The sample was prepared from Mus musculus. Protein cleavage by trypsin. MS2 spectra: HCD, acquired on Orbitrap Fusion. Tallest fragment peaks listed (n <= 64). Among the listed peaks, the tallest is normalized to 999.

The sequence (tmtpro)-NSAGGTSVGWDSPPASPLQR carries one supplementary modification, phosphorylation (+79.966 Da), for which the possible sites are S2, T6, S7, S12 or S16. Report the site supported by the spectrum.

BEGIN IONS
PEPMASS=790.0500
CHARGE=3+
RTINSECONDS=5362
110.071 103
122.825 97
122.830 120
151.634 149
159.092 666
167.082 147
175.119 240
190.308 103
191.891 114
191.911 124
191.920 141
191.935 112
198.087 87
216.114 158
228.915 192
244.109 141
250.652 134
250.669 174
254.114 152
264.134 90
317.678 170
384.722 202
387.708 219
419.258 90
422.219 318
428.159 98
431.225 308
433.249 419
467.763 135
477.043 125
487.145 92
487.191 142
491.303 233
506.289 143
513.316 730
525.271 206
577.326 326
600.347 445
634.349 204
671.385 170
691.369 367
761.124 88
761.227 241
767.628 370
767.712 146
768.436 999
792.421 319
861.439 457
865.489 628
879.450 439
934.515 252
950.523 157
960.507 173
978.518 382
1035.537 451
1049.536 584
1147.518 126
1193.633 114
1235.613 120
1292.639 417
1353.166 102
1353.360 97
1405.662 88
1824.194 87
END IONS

The evidence from y5 at 600.347, y7 at 768.436 and y8 at 865.489 fits S12 and not S16. Supporting ion data: b7 at 879.450, b8 at 978.518 and b9 at 1035.537. Fit: S12, not S7. Placement on S12 fits b7 at 879.450, b8 at 978.518 and b9 at 1035.537; placement on T6 does not. The site of modification is S12; the peptide is (tmtpro)-NSAGGTSVGWDS(ph)PPASPLQR.

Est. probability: 99%
Annotation: 159.092 (immonium W), 175.119 (y1), 216.114 (internal-GW-CO), 244.109 (internal-GW), 384.722 (y7²⁺), 419.258 (b1), 433.249 (y8²⁺), 467.763 (y9-H3PO4²⁺), 506.289 (b2), 513.316 (y4), 525.271 (y10-H3PO4²⁺), 577.326 (b3), 600.347 (y5), 634.349 (b4), 671.385 (y6), 691.369 (b5), 768.436 (y7), 792.421 (b6), 861.439 (b7-H2O), 865.489 (y8), 879.450 (b7), 934.515 (y9-H3PO4), 950.523 (a8), 960.507 (b8-H2O), 978.518 (b8), 1035.537 (b9), 1049.536 (y10-H3PO4), 1147.518 (y10), 1235.613 (y11-H3PO4), 1292.639 (y12-H3PO4), 1405.662 (b12-H3PO4)